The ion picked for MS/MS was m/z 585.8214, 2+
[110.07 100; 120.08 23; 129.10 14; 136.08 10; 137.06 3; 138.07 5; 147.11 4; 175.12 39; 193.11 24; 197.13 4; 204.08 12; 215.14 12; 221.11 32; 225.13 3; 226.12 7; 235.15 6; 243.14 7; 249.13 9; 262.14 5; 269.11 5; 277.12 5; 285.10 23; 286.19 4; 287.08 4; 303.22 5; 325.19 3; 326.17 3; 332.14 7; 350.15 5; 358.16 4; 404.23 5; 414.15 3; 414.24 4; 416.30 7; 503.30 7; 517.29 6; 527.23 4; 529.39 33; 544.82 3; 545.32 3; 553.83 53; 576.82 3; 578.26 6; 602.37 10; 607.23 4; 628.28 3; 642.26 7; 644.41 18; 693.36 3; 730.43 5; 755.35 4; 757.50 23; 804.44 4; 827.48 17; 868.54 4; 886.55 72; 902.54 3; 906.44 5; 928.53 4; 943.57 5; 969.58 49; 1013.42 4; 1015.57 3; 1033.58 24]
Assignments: 175.12 [y1], 303.22 [y2], 416.30 [y3], 529.39 [y4], 644.41 [y5], 757.50 [y6], 886.55 [y7], 1033.58 [y8], 517.29 [y8(2+)], 285.10 [b2], 414.15 [b3], 527.23 [b4], 642.26 [b5], 755.35 [b6], 286.19 [y2-NH3], 868.54 [y7-H2O], 969.58 [y8-CH4SO], 1015.57 [y8-H2O], 221.11 [b2-CH4SO], 350.15 [b3-CH4SO], 804.44 [b7-CH4SO], 553.83 [p-CH4SO(2+)], 576.82 [p-H2O(2+)], 215.14 [int(EI-CO)], 225.13 [int(EI-H2O)], 243.14 [int(EI)], 358.16 [int(EID)], 110.07 [immonium H]
Suggested sequence: HM[+15.9949]EIDIIKR
ID confidence: 0.99
Calculated mass: 1169.6227 Da
Precursor error: +4.8 ppm
Matched intensity: 69%
Cleavages seen: 8 of 8
Protein: Vacuolar protein sorting-associated protein 26B (VPS26B, Q4G0F5)
Protein's organism: Homo sapiens

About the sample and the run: Organism of origin: Homo sapiens. Digested with trypsin. Fragment ions were generated by HCD.